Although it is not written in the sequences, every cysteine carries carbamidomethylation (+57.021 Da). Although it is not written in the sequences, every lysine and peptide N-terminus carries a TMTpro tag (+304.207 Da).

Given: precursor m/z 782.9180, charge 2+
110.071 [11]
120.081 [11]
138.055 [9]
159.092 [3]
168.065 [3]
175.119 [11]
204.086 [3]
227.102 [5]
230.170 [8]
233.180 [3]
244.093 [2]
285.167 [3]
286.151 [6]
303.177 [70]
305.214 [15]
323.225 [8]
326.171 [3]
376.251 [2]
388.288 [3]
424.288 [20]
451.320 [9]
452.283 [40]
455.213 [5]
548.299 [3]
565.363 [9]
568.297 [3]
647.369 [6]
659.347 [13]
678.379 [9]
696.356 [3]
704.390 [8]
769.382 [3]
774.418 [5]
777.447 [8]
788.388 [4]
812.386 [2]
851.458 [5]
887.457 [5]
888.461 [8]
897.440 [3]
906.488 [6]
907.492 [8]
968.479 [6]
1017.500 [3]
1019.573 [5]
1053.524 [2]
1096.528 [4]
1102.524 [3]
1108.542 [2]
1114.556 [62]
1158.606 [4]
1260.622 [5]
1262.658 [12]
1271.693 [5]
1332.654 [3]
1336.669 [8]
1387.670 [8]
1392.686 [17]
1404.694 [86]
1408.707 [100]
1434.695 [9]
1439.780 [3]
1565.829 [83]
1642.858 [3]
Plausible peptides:
* FPEVELQDQR - 99%
Modified residues: only the fixed ones
Chemical formula: C63[13C]7H110N16[15N]2O22
Calculated mass: 1563.8218 Da
Error: -0.2 ppm
Explained intensity: 32%
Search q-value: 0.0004
Source protein: non-specific serine/threonine protein kinase (Braf, A0ABK0LDY4)
Location: 398-407
Taxon: Rattus norvegicus
Order not fixed by the main ion series: P2-E3, Q7-D8
Fragment annotation: immonium F (120.08), y1 (175.12), y2-H2O (285.17), y2-NH3 (286.15), y2 (303.18), whole tag (305.21), int PEV (326.17), a1 (424.29), b1 (452.28), int PEVE (455.21), int PEVEL (568.30), y5 (659.35), b3 (678.38), int PEVELQ (696.36), b4 (777.45), y6 (788.39), y7 (887.46), b5 (906.49), b6 (1019.57), y9-NH3 (1096.53), b8 (1262.66)

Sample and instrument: The sample was obtained from Rattus norvegicus. Sample conditions: material: hippocampus; time: young adult (8 weeks old at start); tmt mix: ethanol gavage and water gavage rats; fraction: 18. Protein digestion was performed with trypsin. Spectrometer: Q Exactive HF.